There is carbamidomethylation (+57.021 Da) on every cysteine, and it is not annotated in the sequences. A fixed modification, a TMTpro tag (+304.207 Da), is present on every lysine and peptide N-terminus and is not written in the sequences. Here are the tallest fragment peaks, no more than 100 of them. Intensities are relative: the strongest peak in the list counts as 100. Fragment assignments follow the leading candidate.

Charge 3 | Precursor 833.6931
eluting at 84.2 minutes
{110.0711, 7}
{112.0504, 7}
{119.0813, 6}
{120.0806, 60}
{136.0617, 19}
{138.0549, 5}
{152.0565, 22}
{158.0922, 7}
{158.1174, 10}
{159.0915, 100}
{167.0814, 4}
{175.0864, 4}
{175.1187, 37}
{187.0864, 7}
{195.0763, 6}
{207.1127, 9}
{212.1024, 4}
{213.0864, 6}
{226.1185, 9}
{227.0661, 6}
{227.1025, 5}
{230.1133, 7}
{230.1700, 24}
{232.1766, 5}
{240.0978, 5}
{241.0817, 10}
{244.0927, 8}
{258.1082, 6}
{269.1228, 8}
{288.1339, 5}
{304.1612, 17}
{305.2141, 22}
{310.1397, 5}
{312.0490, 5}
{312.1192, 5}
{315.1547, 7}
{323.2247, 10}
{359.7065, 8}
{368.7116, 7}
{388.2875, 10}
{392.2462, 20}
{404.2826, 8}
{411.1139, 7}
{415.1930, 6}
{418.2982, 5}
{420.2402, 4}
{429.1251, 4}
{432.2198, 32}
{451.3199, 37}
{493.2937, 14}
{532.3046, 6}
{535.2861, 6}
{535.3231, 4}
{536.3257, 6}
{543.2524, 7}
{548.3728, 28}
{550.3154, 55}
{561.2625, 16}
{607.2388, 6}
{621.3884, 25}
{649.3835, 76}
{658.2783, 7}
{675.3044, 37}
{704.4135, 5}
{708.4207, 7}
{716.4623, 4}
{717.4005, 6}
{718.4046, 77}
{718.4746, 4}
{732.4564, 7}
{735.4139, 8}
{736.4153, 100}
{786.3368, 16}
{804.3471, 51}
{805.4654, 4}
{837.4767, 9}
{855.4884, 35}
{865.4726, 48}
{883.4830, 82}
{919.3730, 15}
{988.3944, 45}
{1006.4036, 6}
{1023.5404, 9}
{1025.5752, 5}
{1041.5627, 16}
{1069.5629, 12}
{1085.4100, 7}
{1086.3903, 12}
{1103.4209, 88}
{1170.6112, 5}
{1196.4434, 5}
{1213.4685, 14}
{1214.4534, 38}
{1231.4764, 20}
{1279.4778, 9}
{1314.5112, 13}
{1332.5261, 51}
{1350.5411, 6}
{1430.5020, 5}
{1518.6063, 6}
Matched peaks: 175.1187 y1 +R, 304.1612 y2 +E, 432.2198 y3 +Q, 561.2625 y4 +E, 675.3044 y5 +N, 804.3471 y6 +E, 919.3730 y7 +D, 1430.5020 y11, 392.2462 b1 +S, 493.2937 b2 +T, 550.3154 b3 +G, 649.3835 b4 +V, 736.4153 b5 +S, 883.4830 b6 +F, 1069.5629 b7 +W, 1170.6112 b8 +T, 158.0922 y1-NH3, 415.1930 y3-NH3, 543.2524 y4-H2O, 658.2783 y5-NH3, 786.3368 y6-H2O, 988.3944 y8-H3PO4, 1103.4209 y9-H3PO4, 1231.4764 y10-H3PO4, 1332.5261 y11-H3PO4, 1518.6063 y12-H3PO4, 532.3046 b3-H2O, 718.4046 b5-H2O, 865.4726 b6-H2O, 621.3884 a4, 708.4207 a5, 855.4884 a6, 1041.5627 a7, 212.1024 internal-TQ-H2O, 230.1133 internal-TQ, 240.0978 internal-EQ-H2O, 244.0927 internal-QD, 258.1082 internal-EQ, 288.1339 internal-WT, 120.0806 Imm-F, 159.0915 Imm-W, 305.2141 intact tag
Rank 1: STGVSFWTQDS[Phospho]DENEQER
Conf.: almost certain, 99%
Molecular formula: C95[13C]7H153N26[15N]2O43P | Bonds covered: 15 of 17 | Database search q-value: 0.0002 | Measured neutral mass: 2498.057 Da | Order not shown by the fragments: Q9-S11

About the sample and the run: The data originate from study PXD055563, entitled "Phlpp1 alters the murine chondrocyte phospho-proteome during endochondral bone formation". The specimen is from Mus musculus. Sample details: material: chondrocytes; extract: phosphopeptide enriched (Fe-NTA); fraction: 06. Protease used: trypsin. The mass spectrometer used for acquisition was Orbitrap Fusion Lumos.